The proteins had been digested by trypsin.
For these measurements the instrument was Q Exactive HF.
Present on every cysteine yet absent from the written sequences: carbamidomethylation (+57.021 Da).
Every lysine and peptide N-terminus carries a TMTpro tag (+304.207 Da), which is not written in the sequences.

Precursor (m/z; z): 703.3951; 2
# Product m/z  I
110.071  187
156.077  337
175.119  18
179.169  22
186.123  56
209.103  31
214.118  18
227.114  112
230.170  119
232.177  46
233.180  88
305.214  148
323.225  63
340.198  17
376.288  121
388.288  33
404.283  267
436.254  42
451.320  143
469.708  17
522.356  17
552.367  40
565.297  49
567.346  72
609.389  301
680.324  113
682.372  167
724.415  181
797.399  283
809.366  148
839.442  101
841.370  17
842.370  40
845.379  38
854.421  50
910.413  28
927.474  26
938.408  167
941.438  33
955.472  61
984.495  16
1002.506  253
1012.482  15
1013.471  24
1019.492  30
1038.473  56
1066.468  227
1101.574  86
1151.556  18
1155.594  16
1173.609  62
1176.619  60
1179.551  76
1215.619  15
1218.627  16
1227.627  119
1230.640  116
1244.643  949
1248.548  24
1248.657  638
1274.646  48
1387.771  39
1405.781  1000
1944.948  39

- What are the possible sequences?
  VYDDGTK (99%)

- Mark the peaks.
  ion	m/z
prec	1405.781
y3	609.389
b4	797.399
b1	404.283
y6	1002.506
y4	724.415
b3	682.372
tag ion	305.214
y1	451.320
a1	376.288
y5	839.442
b2	567.346
b6	955.472
b5	854.421
y2	552.367
a6	927.474
y6-H2O	984.495

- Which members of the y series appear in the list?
  y1, y2, y3, y4, y5 and y6.

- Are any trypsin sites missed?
  Zero.

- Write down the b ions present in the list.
  b1, b2, b3, b4, b5 and b6.